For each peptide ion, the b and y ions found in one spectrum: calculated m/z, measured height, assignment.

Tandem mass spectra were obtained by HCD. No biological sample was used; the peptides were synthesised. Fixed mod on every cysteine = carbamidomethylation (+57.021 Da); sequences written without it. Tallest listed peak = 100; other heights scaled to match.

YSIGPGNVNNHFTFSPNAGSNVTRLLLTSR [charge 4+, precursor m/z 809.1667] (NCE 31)
175.119 10 y1
251.103 26 b2
363.199 2 y3
421.208 4 b4
476.283 2 y4
533.637 8 y15^3
575.282 2 b6
630.375 2 y11^2
658.886 6 y12^2
694.404 6 y13^2
702.451 1 y6
740.062 3 y20^3
751.426 6 y14^2
799.952 32 y15^2
816.091 2 y22^3
843.468 19 y16^2
849.114 4 y23^3
882.433 3 b25^3
887.128 4 y24^3
906.135 9 y25^3
917.003 18 y17^2
938.486 40 y26^3
957.493 56 y27^3
957.823 100 b27^3
967.526 27 y18^2
991.505 2 b28^3
995.188 10 y28^3
1020.516 3 b29^3
1024.199 2 y29^3
1041.061 22 y19^2
1088.496 2 b21^2
1109.590 10 y20^2
1166.611 5 y21^2
1223.633 8 y22^2

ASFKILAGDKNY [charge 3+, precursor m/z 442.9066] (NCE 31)
159.076 52 b2
182.081 33 y1
274.166 3 b5^2
296.124 22 y2
298.637 2 y5^2
306.145 5 b3
330.708 2 b6^2
334.156 3 y6^2
424.219 33 y3
434.240 37 b4
511.287 20 y9^2
539.246 14 y4
547.324 100 b5
584.822 8 y10^2
596.267 71 y5
628.338 11 y11^2
660.408 37 b6
667.305 57 y6
731.445 3 b7
780.389 31 y7
893.473 23 y8
903.493 2 b9
1021.568 4 y9

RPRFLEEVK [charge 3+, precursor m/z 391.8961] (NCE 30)
147.113 23 y1
205.635 3 b3^2
246.181 14 y2
254.161 6 b2
279.169 1 b4^2
335.711 4 b5^2
400.232 29 b6^2
464.754 100 b7^2
504.266 2 y4
509.290 3 y8^2
514.288 11 b8^2
799.457 1 b6
928.500 2 b7

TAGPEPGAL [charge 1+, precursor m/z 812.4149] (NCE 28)
203.139 1 y2
260.160 2 y3
327.166 3 b4
357.213 100 y4
456.209 23 b5
553.262 2 b6
583.309 10 y6
610.283 4 b7
640.330 23 y7
681.320 16 b8
711.367 2 y8

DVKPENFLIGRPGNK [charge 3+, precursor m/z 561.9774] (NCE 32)
147.113 9 y1
215.103 9 b2
261.156 2 y2
286.169 1 y5^2
314.680 1 y6^2
343.198 1 b3
371.222 14 y7^2
415.230 11 y4
415.706 3 b7^2
427.764 4 y8^2
501.298 1 y9^2
558.320 6 y10^2
569.293 3 b5
571.331 2 y5
622.841 4 y11^2
628.353 62 y6
635.351 2 b11^2
671.367 100 y12^2
683.336 25 b6
712.388 2 b13^2
735.415 22 y13^2
741.437 74 y7
769.410 4 b14^2
830.404 28 b7
854.521 19 y8
943.488 7 b8
1001.589 4 y9
1115.632 7 y10
1244.675 2 y11

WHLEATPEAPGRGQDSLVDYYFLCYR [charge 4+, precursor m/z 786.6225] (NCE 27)
175.119 10 y1
306.152 2 y4^2
324.146 22 b2
338.182 14 y2
379.686 8 y5^2
418.208 3 b7^2
437.230 9 b3
461.218 7 y6^2
482.730 6 b8^2
498.213 49 y3
518.248 11 b9^2
542.750 4 y7^2
549.262 2 b15^3
566.272 6 b4
578.273 3 b16^3
611.297 65 y4
637.309 11 b5
648.990 3 b18^3
687.333 3 b19^3
738.357 31 b6
741.687 3 b20^3
758.365 100 y5
765.876 3 b14^2
796.041 3 b21^3
823.390 9 b15^2
866.906 34 b16^2
921.429 59 y6
923.448 64 b17^2
964.452 13 b8
972.982 16 b18^2
1030.495 71 b19^2
1035.489 13 b9
1054.997 8 y17^2
1084.492 22 y7
1090.515 4 y18^2
1112.027 29 b20^2
1193.559 11 b21^2
1199.519 37 y8
1203.563 1 y20^2
1267.093 4 b22^2
1298.587 7 y9
1323.635 6 b23^2